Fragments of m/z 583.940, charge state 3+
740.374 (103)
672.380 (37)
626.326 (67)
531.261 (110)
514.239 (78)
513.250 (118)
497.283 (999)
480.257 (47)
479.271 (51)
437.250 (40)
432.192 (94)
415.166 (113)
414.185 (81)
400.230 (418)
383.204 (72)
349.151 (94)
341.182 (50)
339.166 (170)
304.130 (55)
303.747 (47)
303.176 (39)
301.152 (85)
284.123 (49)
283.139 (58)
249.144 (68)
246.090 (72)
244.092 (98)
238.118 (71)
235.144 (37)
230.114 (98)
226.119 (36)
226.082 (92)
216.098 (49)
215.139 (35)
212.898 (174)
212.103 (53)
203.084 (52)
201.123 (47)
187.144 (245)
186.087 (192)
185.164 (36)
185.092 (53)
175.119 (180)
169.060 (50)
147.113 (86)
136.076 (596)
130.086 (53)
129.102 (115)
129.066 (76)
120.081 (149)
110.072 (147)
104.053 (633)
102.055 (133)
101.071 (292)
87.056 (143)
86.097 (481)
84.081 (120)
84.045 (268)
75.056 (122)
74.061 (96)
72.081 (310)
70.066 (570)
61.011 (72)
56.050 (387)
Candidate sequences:
1) QTAMVYGQMNEPPGAR - 0.99
Mods: none; Protein: ATP synthase subunit beta (atpD, A0A3F3H0Q5); Protein positions: 205-220; Organism: Fructobacillus tropaeoli; Precursor neutral mass: 1748.798 Da; Order not fixed by the main ion series: Q1-T2, Y6-M9, G14-A15
Peak assignments:
175.119	y1
303.176	y3
400.230	y4
497.283	y5
249.144	y5++
626.326	y6
740.374	y7
230.114	b2
301.152	b3
432.192	b4
531.261	b5
383.204	y4-NH3
480.257	y5-NH3
212.103	b2-H2O
283.139	b3-H2O
284.123	b3-NH3
414.185	b4-H2O
415.166	b4-NH3
513.250	b5-H2O
514.239	b5-NH3
101.071	a1
129.066	internal GA
186.087	internal GQ
203.084	internal AM
216.098	internal NE-CO
226.082	internal NE-H2O
226.119	internal PGA
244.092	internal NE
246.090	internal MN
304.130	internal TAM
349.151	internal YGQ
70.066	imm P
72.081	imm V
74.061	imm T
84.045	imm E-H2O
87.056	imm N
102.055	imm E
104.053	imm M
136.076	imm Y

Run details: Source species: Fructobacillus tropaeoli. Sample conditions: strain: CRL 2034; material: cell-free extract; medium: MRSf; time: 24 h growth; extract: size-exclusion chromatography selenium peak fraction, trypsin digest. Proteolysis was carried out with trypsin. Data were collected with HCD fragmentation on Q Exactive HF.